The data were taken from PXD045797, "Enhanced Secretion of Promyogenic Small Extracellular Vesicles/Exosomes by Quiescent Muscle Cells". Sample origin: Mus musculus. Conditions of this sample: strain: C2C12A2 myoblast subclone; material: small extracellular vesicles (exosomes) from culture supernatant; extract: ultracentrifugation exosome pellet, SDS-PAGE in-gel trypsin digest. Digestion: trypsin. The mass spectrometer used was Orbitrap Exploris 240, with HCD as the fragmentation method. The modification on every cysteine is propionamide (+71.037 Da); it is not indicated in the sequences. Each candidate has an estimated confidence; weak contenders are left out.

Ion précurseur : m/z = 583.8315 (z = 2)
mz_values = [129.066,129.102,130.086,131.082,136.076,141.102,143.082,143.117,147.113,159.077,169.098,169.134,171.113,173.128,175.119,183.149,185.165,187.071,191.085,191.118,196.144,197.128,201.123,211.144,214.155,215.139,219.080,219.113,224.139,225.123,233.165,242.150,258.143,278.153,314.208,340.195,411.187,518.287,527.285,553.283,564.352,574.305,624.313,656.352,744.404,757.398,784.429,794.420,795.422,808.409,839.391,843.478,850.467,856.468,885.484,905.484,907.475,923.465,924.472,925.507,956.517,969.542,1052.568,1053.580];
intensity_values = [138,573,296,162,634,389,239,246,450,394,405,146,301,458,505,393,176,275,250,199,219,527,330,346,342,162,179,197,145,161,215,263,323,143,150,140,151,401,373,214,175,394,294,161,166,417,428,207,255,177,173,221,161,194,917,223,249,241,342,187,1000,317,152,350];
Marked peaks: [(175.12, "y1 +R"), (564.35, "y4 +LIY"), (784.43, "y6 +GY"), (885.48, "y7 +T"), (956.52, "y8 +A"), (1053.58, "y9 +P"), (527.29, "y9²⁺"), (211.14, "b2 +LP"), (518.29, "y9-H2O²⁺"), (183.15, "a2"), (136.08, "immonium Y")]
Top candidate: LPATGYLIYR, 99%
Monoisotopic mass: 1165.6495 Da; Mass error: -0.9 ppm; Explained intensity: 29%; Protein: Ras and Rab interactor 1 (Rin1, Q921Q7); Location: 682-691; Taxon: Mus musculus; Precursor neutral mass: 1165.648 Da